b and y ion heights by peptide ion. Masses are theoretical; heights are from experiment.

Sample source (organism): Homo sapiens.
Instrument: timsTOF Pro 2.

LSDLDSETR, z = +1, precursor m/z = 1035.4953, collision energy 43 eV
316.150	100	b3
492.241	69	y4
607.268	27	y5
720.352	80	y6
760.336	88	b7

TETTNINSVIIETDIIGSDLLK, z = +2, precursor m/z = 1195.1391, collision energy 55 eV
231.098	67	b2
547.236	100	b5
632.361	53	y6
660.320	40	b6
745.445	84	y7
973.556	7	y9
1073.547	41	b10
1074.604	62	y10
1203.647	26	y11
1316.731	12	y12

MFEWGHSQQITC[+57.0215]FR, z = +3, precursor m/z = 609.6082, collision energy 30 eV
482.218	61	y3
583.266	25	y4
588.783	12	y9^2+
696.350	26	y5
710.333	76	y11^2+
774.854	100	y12^2+
824.408	37	y6
848.388	11	y13^2+

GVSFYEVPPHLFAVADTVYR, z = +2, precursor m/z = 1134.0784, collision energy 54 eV
538.298	43	y4
653.325	65	y5
683.304	27	b6
724.362	42	y6
782.372	100	b7
823.431	41	y7
879.425	30	b8
1041.536	72	y9
1154.620	33	y10
1373.689	19	b12
1388.732	22	y12
1485.785	28	y13
1543.794	46	b14

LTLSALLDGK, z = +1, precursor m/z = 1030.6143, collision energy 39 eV
415.255	48	b4
432.245	37	y4
486.292	100	b5
545.329	21	y5
599.376	57	b6
616.366	19	y6
703.398	49	y7
712.460	53	b7
827.487	33	b8
884.509	43	b9
917.530	25	y9

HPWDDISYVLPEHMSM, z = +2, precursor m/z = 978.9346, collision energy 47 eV
235.119	17	b2
368.131	19	y3
421.198	15	b3
505.190	13	y4
536.225	13	b4
634.232	20	y5
651.252	37	b5
731.285	100	y6
764.336	18	b6
844.369	36	y7
851.368	18	b7
943.438	12	y8
1014.432	26	b8
1106.501	30	y9
1113.500	18	b9
1193.533	14	y10
1226.584	45	b10
1306.617	5	y11
1452.679	18	b12

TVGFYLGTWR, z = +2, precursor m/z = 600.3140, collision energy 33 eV
258.145	100	b3
361.198	61	y2
519.267	53	y4
632.352	50	y5
795.415	96	y6
942.483	60	y7
999.505	52	y8

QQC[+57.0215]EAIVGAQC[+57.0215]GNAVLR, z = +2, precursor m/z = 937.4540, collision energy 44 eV
617.235	100	b5
730.319	57	b6
829.387	80	b7
886.409	49	b8
1045.521	50	y10
1144.589	52	y11
1245.535	62	b11

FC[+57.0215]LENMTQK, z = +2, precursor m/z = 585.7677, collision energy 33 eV
275.171	10	y2
308.106	51	b2
376.219	27	y3
421.190	42	b3
507.260	58	y4
621.302	51	y5
750.345	34	y6
863.429	100	y7
1023.460	35	y8

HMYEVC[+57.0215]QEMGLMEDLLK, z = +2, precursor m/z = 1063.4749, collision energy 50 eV
260.197	26	y2
432.170	26	b3
488.308	38	y4
561.213	40	b4
660.281	100	b5
748.391	45	y6
820.312	38	b6
861.475	69	y7
918.496	19	y8
948.370	31	b7
1077.413	62	b8
1208.453	5	b9
1378.559	23	b11
1565.737	45	y13

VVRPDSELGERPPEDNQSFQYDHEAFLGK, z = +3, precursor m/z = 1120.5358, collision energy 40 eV
464.287	53	y4
567.325	37	b5
619.828	75	b11^2+
654.357	55	b6
664.366	37	y6
801.425	45	y7
838.916	75	b15^2+
1061.479	79	y18^2+
1232.562	100	y21^2+
1289.104	35	y22^2+

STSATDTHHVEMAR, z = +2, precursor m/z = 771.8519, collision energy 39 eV
377.197	57	y3
506.239	83	y4
605.308	42	y5
664.278	42	b7
742.366	45	y6
801.337	62	b8
879.425	100	y7
938.396	94	b9
1037.465	58	b10
1095.500	31	y9
1354.617	69	y12

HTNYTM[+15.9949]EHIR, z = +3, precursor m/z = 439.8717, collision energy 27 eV
239.114	45	b2
288.203	81	y2
353.157	71	b3
425.262	64	y3
515.706	32	b8^2+
516.220	82	b4
540.251	57	y8^2+
554.305	100	y4
590.774	44	y9^2+
617.268	18	b5
701.340	19	y5
802.388	23	y6
893.346	37	b7